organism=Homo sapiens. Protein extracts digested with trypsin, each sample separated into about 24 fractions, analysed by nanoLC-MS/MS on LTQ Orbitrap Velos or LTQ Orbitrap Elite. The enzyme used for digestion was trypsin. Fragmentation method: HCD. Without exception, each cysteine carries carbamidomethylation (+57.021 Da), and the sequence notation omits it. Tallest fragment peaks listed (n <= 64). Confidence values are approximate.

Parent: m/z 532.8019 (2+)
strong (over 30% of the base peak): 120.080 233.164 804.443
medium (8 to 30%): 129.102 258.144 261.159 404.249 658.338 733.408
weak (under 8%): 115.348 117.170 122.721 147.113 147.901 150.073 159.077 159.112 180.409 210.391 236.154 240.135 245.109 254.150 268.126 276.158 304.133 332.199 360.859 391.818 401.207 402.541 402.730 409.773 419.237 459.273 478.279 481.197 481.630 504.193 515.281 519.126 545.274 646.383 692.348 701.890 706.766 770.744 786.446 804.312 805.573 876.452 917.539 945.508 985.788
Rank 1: FIASIEKEK
Confidence: 99%
Molecular formula: C49H81N11O15 | Calculated monoisotopic mass: 1063.5914 Da | Explained intensity: 80% | Bond coverage: 7 of 8 | Species: Homo sapiens
Fragment annotation: imm F (120.080), y1-H2O (129.102), y1 (147.113), internal-AS (159.077), a2 (233.164), y2-H2O (258.144), b2 (261.159), y2 (276.158), b3 (332.199), internal-ASIE (401.207), y7^2 (402.730), y3 (404.249), b4 (419.237), y8^2 (459.273), y4-H2O (515.281), y5 (646.383), y6 (733.408), y7-H2O (786.446), y7 (804.443), y8 (917.539)